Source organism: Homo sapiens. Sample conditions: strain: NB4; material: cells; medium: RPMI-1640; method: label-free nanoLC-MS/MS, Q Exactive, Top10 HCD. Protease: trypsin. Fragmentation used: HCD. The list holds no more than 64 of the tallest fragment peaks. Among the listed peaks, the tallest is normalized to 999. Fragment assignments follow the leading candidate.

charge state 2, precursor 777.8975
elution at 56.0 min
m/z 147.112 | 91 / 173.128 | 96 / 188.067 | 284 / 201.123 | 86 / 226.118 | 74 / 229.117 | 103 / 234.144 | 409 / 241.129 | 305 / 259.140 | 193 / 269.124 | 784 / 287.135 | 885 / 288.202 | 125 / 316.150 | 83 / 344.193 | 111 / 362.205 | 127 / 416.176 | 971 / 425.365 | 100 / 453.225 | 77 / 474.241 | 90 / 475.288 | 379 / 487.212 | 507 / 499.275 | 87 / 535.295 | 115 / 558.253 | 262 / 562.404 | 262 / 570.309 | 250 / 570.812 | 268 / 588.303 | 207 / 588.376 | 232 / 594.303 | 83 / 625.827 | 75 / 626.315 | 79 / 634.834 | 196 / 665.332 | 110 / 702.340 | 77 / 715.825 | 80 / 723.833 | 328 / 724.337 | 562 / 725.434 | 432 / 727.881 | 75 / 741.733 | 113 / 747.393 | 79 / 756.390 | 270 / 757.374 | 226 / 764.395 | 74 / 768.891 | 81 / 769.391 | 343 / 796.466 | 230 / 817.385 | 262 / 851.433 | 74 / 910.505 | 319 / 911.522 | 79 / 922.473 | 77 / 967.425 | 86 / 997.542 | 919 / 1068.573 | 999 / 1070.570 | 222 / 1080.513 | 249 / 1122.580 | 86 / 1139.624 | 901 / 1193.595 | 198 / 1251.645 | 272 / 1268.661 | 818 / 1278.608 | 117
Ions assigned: 147.11 [y1], 234.14 [y2], 362.21 [y3], 475.29 [y4], 588.38 [y5], 725.43 [y6], 796.47 [y7], 910.51 [y8], 997.54 [y9], 499.28 [y9++], 1068.57 [y10], 1139.62 [y11], 570.31 [y11++], 1268.66 [y12], 634.83 [y12++], 727.88 [y14++], 188.07 [b2], 287.14 [b3], 416.18 [b4], 487.21 [b5], 558.25 [b6], 967.43 [b10], 1080.51 [b11], 1193.60 [b12], 344.19 [y3-H2O], 1122.58 [y11-NH3], 1251.65 [y12-NH3], 625.83 [y12-H2O++], 626.32 [y12-NH3++], 269.12 [b3-H2O], 588.30 [b12-H2O++], 259.14 [a3], 768.89 [parent-H2O++], 769.39 [parent-NH3++], 201.12 [int VE-CO], 229.12 [int VE], 316.15 [int SVE], 570.81 [y11++ iso1]
Peptide call: (carb)-GSVEAASNAHLLQSK
P(correct): 99%
Taxon: Homo sapiens